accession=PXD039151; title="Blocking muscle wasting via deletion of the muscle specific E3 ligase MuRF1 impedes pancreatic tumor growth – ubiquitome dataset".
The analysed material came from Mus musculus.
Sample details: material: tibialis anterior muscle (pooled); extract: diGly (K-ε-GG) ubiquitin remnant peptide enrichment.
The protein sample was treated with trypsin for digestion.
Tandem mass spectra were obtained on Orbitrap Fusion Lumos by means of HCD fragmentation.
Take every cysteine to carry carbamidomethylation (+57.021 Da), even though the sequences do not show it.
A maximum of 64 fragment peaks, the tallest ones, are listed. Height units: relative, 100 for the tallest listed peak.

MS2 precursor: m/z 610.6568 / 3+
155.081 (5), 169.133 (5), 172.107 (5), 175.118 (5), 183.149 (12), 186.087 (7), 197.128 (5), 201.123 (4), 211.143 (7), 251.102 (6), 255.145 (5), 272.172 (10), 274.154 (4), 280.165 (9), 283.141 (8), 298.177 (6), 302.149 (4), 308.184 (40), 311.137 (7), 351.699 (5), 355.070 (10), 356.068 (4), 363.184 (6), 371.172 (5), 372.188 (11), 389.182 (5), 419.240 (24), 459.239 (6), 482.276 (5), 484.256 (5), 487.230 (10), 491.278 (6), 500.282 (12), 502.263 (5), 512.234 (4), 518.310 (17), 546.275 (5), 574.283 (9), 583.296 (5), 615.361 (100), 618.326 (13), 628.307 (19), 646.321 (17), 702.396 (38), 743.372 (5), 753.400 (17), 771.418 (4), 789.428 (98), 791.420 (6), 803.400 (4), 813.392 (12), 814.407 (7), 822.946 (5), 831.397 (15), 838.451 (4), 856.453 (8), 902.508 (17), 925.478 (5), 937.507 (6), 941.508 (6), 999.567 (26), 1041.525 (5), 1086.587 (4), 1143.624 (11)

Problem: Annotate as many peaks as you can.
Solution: 155.081 (PG internal), 169.133 (PV-CO internal), 175.118 (y1), 183.149 (PL-CO internal), 186.087 (b3), 197.128 (PV internal), 201.123 (SL internal), 211.143 (PL internal), 255.145 (y2-NH3), 272.172 (y2), 280.165 (SPL-H2O internal), 283.141 (b4), 298.177 (SPL internal), 302.149 (PGF internal), 308.184 (y5++), 351.699 (y6++), 389.182 (PGFS internal), 419.240 (y3), 487.230 (b6), 491.278 (y9-H2O++), 500.282 (y9++), 502.263 (PGFSL internal), 518.310 (y4), 615.361 (y5), 702.396 (y6), 771.418 (y7-H2O), 789.428 (y7), 803.400 (a10), 813.392 (b10-H2O), 822.946 (y16++), 831.397 (b10), 902.508 (y8), 999.567 (y9), 1041.525 (b12), 1086.587 (y10), 1143.624 (y11)

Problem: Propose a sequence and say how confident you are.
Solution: GGAPGFSLGSPLSSPVFPR
Certainty: 99%

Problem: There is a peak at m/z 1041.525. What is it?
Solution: You are looking at b12 at m/z 1041.525, which corresponds to the first 12 residues (GGAPGFSLGSPL), charge 1+.

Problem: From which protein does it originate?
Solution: Desmin (Des, P31001), residues 19 to 37.

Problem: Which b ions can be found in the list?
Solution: b3, b4, b6, b10 and b12.

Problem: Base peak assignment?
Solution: Ion: y5. m/z: 615.361. Corresponds to the last 5 residues (PVFPR), charge 1+.